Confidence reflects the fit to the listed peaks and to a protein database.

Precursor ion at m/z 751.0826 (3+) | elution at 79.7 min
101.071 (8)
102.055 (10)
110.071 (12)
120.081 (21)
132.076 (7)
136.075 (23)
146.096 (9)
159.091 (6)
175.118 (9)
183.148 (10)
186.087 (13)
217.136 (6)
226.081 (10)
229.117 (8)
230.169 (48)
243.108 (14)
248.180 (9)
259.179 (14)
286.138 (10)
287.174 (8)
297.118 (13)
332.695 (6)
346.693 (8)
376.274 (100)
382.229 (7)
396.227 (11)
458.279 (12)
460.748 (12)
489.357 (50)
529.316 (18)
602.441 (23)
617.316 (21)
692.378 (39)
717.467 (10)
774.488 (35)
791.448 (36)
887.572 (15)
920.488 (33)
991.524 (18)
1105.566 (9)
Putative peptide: (tmt)-K(succ)AYVEANQMLGDLIK(tmt)
Assignment confidence: 90%
Not ruled out: none close
Elemental formula: C95[13C]8H169N21[15N]2O30S; Error: -3.4 ppm; Matched intensity: 80%; Bond coverage: 14 of 14; Observed mass: 2250.226 Da
Assignments:
376.274	y1+
489.357	y2+
230.169	whole tag
692.378	b3+
791.448	b4+
774.488	y5+
920.488	b5+
136.075	imm. Y
602.441	y3+
617.316	b8++
991.524	b6+
529.316	b2+
887.572	y6+
243.108	int(NQ)
186.087	int(AN)
458.279	b1+
460.748	b5++
396.227	b4++
102.055	imm. E
286.138	int(LGD)
717.467	y4+
1105.566	b7+
346.693	b3++
229.117	int(VE)
101.071	imm. Q

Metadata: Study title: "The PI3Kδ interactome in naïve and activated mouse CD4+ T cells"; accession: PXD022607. Sample from Mus musculus. Peptides were generated by digestion with trypsin. The fragmentation method was HCD, and the measurements were made on Q Exactive Plus.